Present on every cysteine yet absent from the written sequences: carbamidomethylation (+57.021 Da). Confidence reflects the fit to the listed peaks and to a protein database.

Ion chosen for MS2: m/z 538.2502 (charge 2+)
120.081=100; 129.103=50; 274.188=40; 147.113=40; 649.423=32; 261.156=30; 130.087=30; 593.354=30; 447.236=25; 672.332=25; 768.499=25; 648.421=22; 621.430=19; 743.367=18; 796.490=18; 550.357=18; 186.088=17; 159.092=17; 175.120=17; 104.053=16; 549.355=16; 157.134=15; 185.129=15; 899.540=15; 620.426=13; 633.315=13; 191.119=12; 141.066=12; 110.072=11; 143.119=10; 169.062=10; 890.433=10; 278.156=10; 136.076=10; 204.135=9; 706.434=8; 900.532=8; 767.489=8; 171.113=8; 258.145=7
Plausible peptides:
1. ANEQWWGGK, probability 0.99
Mods: none
Elemental formula: C49H66N14O14
Monoisotopic mass: 1074.4883 Da
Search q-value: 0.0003
Peak identities: 129.103 (y1-H2O) | 130.087 (y1-NH3) | 147.113 (y1) | 159.092 (imm(W)) | 169.062 (b2-NH3) | 186.088 (b2) | 204.135 (y2) | 261.156 (y3) | 447.236 (y4) | 633.315 (y5)

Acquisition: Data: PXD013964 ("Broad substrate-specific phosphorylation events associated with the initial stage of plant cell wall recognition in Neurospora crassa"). Material from Neurospora crassa was analysed. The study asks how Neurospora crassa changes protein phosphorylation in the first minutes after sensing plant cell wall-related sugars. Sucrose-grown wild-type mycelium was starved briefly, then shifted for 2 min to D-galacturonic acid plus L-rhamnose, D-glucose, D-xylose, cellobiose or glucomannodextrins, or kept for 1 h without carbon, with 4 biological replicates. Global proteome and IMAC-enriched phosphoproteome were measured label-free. Sample conditions: strain: FGSC 2489; genotype: wild type; medium: Vogel's salts, pre-grown on 2% sucrose; treatment: D-xylose; dose: 2 mM; time: 2 minute. Protease: trypsin. Data acquired on Q Exactive.